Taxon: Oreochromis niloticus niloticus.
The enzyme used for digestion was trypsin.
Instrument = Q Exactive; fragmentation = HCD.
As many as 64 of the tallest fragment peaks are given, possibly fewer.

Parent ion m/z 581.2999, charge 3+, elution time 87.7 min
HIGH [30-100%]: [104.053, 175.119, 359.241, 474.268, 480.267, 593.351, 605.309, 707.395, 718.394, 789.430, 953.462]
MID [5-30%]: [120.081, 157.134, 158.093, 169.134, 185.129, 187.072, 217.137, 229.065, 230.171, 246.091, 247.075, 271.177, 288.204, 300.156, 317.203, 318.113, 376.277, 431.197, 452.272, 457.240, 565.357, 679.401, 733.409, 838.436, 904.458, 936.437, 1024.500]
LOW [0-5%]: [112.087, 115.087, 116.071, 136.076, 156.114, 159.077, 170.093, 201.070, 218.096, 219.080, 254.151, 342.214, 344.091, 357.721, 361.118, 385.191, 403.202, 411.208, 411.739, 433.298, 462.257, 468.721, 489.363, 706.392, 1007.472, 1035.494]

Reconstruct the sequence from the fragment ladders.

Taking the precursor at m/z 581.2999 with its charge of 3+, we get a neutral mass of 1740.878 Da.

y ions read from the C-terminal end; the starting point is water plus a proton (19.018):
y1 175.119: +156.101 = R
y2 288.204: +113.085 = L/I
y3 359.241: +71.037 = A
y4 474.268: +115.027 = D
y5 605.309: +131.041 = M
y6 718.394: +113.085 = L/I
y7 789.430: +71.036 = A
y8 904.458: +115.028 = D
y9 1035.494: +131.036 = M
End of the y ladder to MH+: 706.39 = residues not identified by this step

The b-ion series, read from the N-terminus, with a start of 1.007 (one proton):
b1 317.203: +316.196 = S with the terminal +229.16
b2 480.267: +163.064 = Y
b3 593.351: +113.084 = L/I
b4 707.395: +114.044 = N
b5 838.436: +131.041 = M
b6 953.462: +115.026 = D
b7 1024.500: +71.038 = A

The matching sequence is (tmt)-SYLNMDAIMDAIR, which has a calculated mass of 1740.874 Da. Note that the steps do not separate L from I.

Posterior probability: 99%
Ions assigned: 104.053 [imm(M)]; 112.087 [imm(R-NH3)]; 136.076 [imm(Y)]; 157.134 [internal AI-CO]; 158.093 [y1-NH3]; 159.077 [internal DA-CO]; 175.119 [y1]; 185.129 [internal AI]; 187.072 [internal DA]; 218.096 [internal NM-CO]; 219.080 [internal MD-CO]; 230.171 [whole tag]; 246.091 [internal NM]; 247.075 [internal MD]; 271.177 [y2-NH3]; 288.204 [y2]; 300.156 [internal DAI]; 317.203 [b1]; 318.113 [internal MDA]; 342.214 [y3-NH3]; 359.241 [y3]; 361.118 [internal NMD]; 431.197 [internal MDAI]; 452.272 [a2]; 457.240 [y4-NH3]; 462.257 [b2-H2O]; 474.268 [y4]; 480.267 [b2]; 565.357 [a3]; 593.351 [b3]; 605.309 [y5]; 679.401 [a4]; 707.395 [b4]; 718.394 [y6]; 789.430 [y7]; 838.436 [b5]; 904.458 [y8]; 936.437 [b6-NH3]; 953.462 [b6]; 1007.472 [b7-NH3]; 1024.500 [b7]; 1035.494 [y9]